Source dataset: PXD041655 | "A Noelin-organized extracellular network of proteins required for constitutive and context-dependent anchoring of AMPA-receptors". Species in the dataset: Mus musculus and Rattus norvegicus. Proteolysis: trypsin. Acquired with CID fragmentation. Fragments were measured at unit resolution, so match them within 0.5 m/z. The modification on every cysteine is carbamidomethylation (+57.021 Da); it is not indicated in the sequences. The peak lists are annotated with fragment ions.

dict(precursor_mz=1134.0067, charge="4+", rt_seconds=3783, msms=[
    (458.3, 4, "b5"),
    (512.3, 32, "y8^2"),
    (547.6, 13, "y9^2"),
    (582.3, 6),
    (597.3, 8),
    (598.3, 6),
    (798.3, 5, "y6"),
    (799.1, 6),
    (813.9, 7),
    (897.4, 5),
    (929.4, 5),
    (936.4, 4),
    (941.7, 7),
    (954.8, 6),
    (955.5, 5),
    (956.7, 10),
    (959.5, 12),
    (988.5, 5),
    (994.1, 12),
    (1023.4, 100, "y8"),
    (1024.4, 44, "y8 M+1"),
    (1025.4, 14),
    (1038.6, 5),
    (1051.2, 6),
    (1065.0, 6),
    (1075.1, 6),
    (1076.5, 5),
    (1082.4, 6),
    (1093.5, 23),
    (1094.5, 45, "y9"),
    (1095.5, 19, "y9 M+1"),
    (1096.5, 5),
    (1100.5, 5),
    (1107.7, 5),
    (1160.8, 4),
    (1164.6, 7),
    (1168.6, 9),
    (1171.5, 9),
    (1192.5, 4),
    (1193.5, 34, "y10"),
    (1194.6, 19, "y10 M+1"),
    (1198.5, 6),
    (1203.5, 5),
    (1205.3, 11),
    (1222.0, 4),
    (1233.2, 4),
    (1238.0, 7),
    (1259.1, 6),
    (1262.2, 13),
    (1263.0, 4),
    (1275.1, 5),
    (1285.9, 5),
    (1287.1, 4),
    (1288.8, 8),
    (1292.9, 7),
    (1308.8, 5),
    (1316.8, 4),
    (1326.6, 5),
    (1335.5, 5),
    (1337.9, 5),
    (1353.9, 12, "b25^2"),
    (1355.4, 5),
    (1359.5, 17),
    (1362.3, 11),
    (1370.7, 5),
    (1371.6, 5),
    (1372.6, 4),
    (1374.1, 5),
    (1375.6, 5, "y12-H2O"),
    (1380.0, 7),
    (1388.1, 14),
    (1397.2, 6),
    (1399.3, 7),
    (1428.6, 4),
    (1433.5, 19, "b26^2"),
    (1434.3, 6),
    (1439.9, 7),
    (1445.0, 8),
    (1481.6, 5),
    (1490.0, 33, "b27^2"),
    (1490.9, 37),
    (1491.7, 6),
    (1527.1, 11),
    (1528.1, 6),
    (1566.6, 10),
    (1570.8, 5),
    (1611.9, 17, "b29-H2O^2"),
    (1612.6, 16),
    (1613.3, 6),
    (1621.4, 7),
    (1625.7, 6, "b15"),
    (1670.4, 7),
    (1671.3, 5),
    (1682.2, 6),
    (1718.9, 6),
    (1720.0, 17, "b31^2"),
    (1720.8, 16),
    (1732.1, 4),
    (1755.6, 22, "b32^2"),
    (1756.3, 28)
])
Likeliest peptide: STGVLPTNPEESWQVYSSAQDSEGRCICTVVAPQQTM(+15.99)CSR as its M+1 isotope - 0.80